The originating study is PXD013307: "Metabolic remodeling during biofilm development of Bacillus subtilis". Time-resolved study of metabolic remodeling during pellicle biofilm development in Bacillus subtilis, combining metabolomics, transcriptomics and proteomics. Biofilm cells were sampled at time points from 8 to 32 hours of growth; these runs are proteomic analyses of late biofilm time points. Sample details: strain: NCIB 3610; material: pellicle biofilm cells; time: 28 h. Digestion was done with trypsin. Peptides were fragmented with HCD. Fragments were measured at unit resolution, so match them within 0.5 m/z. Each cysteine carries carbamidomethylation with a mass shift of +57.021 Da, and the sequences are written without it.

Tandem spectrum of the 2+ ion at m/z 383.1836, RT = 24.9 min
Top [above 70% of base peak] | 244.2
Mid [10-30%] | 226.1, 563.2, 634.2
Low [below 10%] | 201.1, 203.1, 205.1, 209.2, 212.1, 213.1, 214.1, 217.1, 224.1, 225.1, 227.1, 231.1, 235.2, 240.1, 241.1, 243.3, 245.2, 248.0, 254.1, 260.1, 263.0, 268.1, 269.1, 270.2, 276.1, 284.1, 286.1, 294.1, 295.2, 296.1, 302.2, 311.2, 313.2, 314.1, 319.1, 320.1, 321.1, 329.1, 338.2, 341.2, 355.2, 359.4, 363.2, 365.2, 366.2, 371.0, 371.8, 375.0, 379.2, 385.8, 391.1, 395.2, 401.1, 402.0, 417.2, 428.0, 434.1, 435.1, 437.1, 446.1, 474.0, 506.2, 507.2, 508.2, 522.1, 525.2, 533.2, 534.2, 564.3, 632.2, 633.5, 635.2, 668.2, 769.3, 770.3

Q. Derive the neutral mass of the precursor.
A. Mass (neutral) 764.353 Da, computed as (m/z − 1.00728) × 2.

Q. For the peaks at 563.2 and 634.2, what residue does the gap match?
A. The gap equals 71.0 and corresponds to alanine (A), which has a residue mass of 71.0.

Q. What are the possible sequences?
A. MAGFDPK
Certainty: 0.99

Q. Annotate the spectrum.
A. 244.2 -> y2 | 634.2 -> y6 | 563.2 -> y5 | 226.1 -> y2-H2O | 203.1 -> b2 | 260.1 -> b3 | 635.2 -> y6 13C | 379.2 -> a4 | 564.3 -> y5 13C

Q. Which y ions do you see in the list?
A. y2, y5 and y6.

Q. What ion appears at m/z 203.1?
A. For m/z 203.1, the assignment is b2: the first 2 residues (MA), charge 1+.

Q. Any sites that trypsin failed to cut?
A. None were missed.